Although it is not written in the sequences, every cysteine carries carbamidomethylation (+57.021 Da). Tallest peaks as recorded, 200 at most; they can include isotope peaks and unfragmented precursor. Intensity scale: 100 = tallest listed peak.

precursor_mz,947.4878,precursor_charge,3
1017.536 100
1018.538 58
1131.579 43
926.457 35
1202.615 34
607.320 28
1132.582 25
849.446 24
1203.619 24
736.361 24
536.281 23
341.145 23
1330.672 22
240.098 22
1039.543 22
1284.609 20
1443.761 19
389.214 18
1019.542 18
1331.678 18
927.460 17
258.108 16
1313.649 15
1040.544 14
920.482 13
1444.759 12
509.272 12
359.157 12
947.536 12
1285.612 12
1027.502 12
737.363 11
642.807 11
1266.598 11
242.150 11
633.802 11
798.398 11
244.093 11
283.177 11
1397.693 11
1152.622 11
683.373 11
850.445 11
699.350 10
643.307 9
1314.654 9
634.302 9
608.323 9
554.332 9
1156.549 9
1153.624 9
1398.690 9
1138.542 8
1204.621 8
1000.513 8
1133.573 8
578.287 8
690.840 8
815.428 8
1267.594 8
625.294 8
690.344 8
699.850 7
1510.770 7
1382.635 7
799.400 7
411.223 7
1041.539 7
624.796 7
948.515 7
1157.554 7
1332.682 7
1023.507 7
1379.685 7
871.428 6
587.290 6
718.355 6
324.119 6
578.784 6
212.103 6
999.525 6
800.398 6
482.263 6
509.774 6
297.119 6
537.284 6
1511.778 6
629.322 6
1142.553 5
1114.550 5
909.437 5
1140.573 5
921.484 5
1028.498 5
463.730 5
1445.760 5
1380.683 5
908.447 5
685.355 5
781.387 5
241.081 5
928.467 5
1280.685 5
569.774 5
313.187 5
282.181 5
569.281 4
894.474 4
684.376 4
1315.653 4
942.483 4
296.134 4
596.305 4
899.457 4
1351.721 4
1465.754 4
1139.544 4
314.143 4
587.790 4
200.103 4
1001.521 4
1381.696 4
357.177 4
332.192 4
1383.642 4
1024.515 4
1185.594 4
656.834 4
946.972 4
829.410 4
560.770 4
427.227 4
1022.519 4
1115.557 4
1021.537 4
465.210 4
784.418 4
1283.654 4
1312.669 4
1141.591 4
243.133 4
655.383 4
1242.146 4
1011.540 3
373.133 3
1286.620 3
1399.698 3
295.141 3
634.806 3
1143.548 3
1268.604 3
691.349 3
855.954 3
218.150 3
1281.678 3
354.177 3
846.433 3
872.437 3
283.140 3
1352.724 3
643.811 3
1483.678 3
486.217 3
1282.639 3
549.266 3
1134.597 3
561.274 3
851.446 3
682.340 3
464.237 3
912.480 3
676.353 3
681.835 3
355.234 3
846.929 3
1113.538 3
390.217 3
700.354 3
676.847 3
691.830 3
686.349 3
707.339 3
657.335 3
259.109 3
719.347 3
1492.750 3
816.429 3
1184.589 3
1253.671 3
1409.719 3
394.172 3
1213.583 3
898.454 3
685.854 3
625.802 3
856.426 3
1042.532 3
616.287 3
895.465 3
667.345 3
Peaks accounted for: internal-QA at 200.103; internal-NP at 212.103; y2 at 218.150; b2-H2O at 240.098; b2-NH3 at 241.081; internal-QI at 242.150; internal-LE at 243.133; internal-DQ at 244.093; b2 at 258.108; b2 M+1 at 259.109; internal-PAL at 282.181; internal-ANP at 283.140; internal-PGK at 283.177; internal-IQA at 313.187; internal-QAN at 314.143; y3 at 332.192; b3-H2O at 341.145; internal-ANPA at 354.177; internal-QII at 355.234; internal-DQI at 357.177; b3 at 359.157; internal-EDQ at 373.133; y4 at 389.214; y4 M+1 at 390.217; internal-PALE at 411.223; internal-IQAN at 427.227; internal-PALEA at 482.263; internal-LEDQ at 486.217; y10 2+ at 509.272; y10 2+ M+1 at 509.774; y5 at 536.281; y5 M+1 at 537.284; internal-PGKGTL at 554.332; b11-H2O 2+ at 569.774; y6 at 607.320; y6 M+1 at 608.323; b12-H2O 2+ at 633.802; b12-H2O 2+ M+1 at 634.302; b12-H2O 2+ M+2 at 634.806; b12 2+ at 642.807; b12 2+ M+1 at 643.307; b12 2+ M+2 at 643.811; y13-H2O 2+ at 656.834; y13-H2O 2+ M+1 at 657.335; b13-H2O 2+ at 690.344; b13-NH3 2+ at 690.840; b13-NH3 2+ M+1 at 691.349; b13 2+ at 699.350; b13 2+ M+1 at 699.850; b13 2+ M+2 at 700.354; y7-H2O at 718.355; y7 at 736.361; y7 M+1 at 737.363; b8-H2O at 781.387; b16-H2O 2+ at 846.433; b16-H2O 2+ M+1 at 846.929; y8 at 849.446; y8 M+1 at 850.445; y8 M+2 at 851.446; b9-H2O at 894.474; b9 at 912.480; y9 at 920.482; y9 M+1 at 921.484; y10-H2O at 999.525; y10-NH3 at 1000.513; y10-NH3 M+1 at 1001.521; y10 at 1017.536; y10 M+1 at 1018.538; y10 M+2 at 1019.542; y19 2+ at 1021.537; b10-H2O at 1023.507; b10-H2O M+1 at 1024.515; y11-NH3 at 1114.550; y11-NH3 M+1 at 1115.557; y11 at 1131.579; y11 M+1 at 1132.582; b11-H2O at 1138.542; b11-H2O M+1 at 1139.544; b11 at 1156.549; b11 M+1 at 1157.554; y12-NH3 at 1185.594; y12 at 1202.615; y12 M+1 at 1203.619; y12 M+2 at 1204.621; b12-H2O at 1266.598; b12-H2O M+1 at 1267.594; b12-H2O M+2 at 1268.604; y25-NH3 2+ at 1283.654; b12 at 1284.609; b12 M+1 at 1285.612; b12 M+2 at 1286.620; y13-H2O at 1312.669; y13-NH3 at 1313.649; y13-NH3 M+1 at 1314.654; y13-NH3 M+2 at 1315.653; y13 at 1330.672; y13 M+1 at 1331.678; y13 M+2 at 1332.682; b13-H2O at 1379.685; b13-H2O M+1 at 1380.683; b13-H2O M+2 at 1381.696; b13 at 1397.693; b13 M+1 at 1398.690; b13 M+2 at 1399.698; y14 at 1443.761; y14 M+1 at 1444.759; y14 M+2 at 1445.760; b14 at 1510.770; b14 M+1 at 1511.778
Sequence: EQTPGKGTLEDQIIQANPALEAFGNAK
How sure: 99%
Formula: C123H198N34O43
Mass error: +2.2 ppm
Explained intensity: 70%
Backbone bonds with an ion: 19 of 26
Precursor neutral mass: 2839.442 Da

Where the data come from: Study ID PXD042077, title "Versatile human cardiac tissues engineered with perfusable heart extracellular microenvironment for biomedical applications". Sample from Sus scrofa domesticus. Sample details: material: decellularized heart extracellular matrix hydrogel. The peptides result from digestion with trypsin. Recorded with HCD fragmentation (instrument: Q Exactive HF).